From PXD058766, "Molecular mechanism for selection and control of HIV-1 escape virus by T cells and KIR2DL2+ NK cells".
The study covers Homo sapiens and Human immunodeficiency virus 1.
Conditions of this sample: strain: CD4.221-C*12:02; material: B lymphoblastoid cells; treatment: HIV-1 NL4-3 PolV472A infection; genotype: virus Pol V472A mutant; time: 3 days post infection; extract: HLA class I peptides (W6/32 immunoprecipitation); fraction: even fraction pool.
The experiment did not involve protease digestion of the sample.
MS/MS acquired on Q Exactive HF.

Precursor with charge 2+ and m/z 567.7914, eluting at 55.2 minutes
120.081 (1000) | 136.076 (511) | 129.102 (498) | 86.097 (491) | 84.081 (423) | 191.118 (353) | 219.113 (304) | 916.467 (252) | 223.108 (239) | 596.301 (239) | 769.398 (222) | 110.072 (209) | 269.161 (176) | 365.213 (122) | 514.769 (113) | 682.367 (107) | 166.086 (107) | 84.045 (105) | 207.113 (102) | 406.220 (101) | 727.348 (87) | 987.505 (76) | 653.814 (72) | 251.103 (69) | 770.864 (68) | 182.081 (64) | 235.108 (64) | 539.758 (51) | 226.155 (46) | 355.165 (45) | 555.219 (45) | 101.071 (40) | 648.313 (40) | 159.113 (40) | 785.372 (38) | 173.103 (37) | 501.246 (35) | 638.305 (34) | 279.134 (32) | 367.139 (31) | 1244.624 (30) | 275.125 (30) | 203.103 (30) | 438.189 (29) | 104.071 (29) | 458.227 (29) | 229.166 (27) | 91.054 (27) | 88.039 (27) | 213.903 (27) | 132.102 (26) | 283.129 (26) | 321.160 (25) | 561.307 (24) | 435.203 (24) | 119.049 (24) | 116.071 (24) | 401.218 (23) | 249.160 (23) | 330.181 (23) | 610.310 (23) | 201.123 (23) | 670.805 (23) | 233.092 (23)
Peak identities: 132.102 (y1 +L) | 269.161 (y2 +H) | 406.220 (y3 +H) | 682.367 (y5 +IY) | 769.398 (y6 +S) | 916.467 (y7 +F) | 987.505 (y8 +A) | 219.113 (b2 +FA) | 435.203 (b4-18) | 191.118 (a2) | 201.123 (int(SI)) | 207.113 (int(FS-28)) | 235.108 (int(FS)) | 275.125 (int(HH)) | 438.189 (int(YHH)) | 501.246 (int(SIYH)) | 86.097 (imm. L/I) | 110.072 (imm. H) | 120.081 (imm. F) | 136.076 (imm. Y)
Sequences that fit:
  FAFSIYHHL (0.99)
Mods: none | Theoretical neutral mass: 1133.5658 Da | Precursor mass error: +2.1 ppm | Share of listed intensity explained: 57% | Bond coverage: 7 of 8 | Taxon: Bos taurus